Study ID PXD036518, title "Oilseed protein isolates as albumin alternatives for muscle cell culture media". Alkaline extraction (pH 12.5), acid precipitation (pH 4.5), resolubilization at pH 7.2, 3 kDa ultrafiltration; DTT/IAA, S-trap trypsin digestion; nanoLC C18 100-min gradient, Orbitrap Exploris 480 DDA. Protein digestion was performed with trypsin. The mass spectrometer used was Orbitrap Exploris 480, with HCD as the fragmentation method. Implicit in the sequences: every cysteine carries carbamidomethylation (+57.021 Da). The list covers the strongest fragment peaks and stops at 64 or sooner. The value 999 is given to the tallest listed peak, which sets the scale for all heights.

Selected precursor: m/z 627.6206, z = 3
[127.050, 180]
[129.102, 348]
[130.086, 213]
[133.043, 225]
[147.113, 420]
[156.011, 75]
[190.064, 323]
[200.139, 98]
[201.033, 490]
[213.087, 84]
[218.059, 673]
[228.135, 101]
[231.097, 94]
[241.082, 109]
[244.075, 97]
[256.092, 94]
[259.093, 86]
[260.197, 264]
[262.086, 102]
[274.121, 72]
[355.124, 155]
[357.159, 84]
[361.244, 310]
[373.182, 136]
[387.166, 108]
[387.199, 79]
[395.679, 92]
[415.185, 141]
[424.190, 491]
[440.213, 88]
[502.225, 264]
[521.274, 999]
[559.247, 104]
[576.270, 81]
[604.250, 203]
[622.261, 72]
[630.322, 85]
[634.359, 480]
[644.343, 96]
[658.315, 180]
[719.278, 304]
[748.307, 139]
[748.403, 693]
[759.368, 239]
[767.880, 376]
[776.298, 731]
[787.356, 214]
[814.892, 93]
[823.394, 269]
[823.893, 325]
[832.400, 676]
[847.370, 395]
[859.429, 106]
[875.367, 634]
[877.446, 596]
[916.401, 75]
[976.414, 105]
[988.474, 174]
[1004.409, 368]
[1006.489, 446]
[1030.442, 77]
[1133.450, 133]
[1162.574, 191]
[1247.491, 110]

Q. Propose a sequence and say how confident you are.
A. GCETRN[Deamidated]GVEENICTLK
Conf.: 99%
Could also be: none close

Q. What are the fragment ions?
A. 129.102 (y1-H2O), 130.086 (y1-NH3), 133.043 (Imm-C(cam)), 147.113 (y1), 190.064 (a2), 200.139 (int. NI-CO), 213.087 (int. ET-H2O), 218.059 (b2), 228.135 (int. NI), 231.097 (int. ET), 241.082 (int. EE-H2O), 244.075 (int. CT-H2O), 259.093 (int. EE), 260.197 (y2), 262.086 (int. CT), 274.121 (int. IC), 361.244 (y3), 373.182 (int. TRN[Deamidated]), 387.199 (int. ETR), 415.185 (int. GVEE), 502.225 (int. ETRN[Deamidated]), 521.274 (y4), 604.250 (b5), 634.359 (y5), 719.278 (b6), 748.307 (a7), 748.403 (y6), 759.368 (y13-NH3^2+), 767.880 (y13^2+), 776.298 (b7), 823.394 (y14-H2O^2+), 823.893 (y14-NH3^2+), 832.400 (y14^2+), 847.370 (a8), 859.429 (y7-H2O), 875.367 (b8), 877.446 (y7), 976.414 (a9), 988.474 (y8-H2O), 1004.409 (b9), 1006.489 (y8), 1133.450 (b10), 1162.574 (y10), 1247.491 (b11)

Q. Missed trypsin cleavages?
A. 1, on the C-terminal side of R5.

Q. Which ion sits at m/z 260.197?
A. mz=260.197; ion=y2; description=the last 2 residues (LK), charge 1+

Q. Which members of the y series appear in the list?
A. y1, y2, y3, y4, y5, y6, y7, y8, y10, y13 and y14.

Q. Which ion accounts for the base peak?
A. The peak at m/z 521.274 comes from y4, that is, the last 4 residues (CTLK), charge 1+.